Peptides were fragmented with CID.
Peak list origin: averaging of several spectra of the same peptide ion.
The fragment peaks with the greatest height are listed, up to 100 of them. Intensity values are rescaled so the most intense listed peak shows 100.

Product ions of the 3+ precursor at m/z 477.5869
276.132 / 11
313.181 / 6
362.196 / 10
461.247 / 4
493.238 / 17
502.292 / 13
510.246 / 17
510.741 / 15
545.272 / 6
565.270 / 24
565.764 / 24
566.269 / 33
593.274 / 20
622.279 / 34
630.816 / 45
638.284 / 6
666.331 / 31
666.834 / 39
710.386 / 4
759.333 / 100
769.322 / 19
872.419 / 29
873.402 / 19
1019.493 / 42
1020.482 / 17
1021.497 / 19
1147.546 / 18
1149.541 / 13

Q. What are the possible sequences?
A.
- VALQFIHEMQSK (99%)

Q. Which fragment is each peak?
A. 362.20 -> y3 +QSK | 493.24 -> y4 +M | 622.28 -> y5 +E | 759.33 -> y6 +H | 872.42 -> y7 +I | 1019.49 -> y8 +F | 510.25 -> y8++ | 1147.55 -> y9 +Q | 630.82 -> y10++ +L | 666.33 -> y11++ +A | 565.27 -> y9-H2O++ | 565.76 -> y9-NH3++ | 276.13 -> internal-QF | 313.18 -> internal-ALQ | 502.29 -> internal-LQFI | 510.74 -> y8++ iso1 | 566.27 -> y9-NH3++ iso1 | 666.83 -> y11++ iso1 | 1020.48 -> y8 iso1 | 1021.50 -> y8 iso2

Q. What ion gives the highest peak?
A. m/z 759.333 is assigned as y6, that is, the last 6 residues (HEMQSK), charge 1+.

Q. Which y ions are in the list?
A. y3, y4, y5, y6, y7, y8, y9, y10 and y11.

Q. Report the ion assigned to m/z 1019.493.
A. m/z 1019.493 is assigned as y8, that is, the last 8 residues (FIHEMQSK), charge 1+.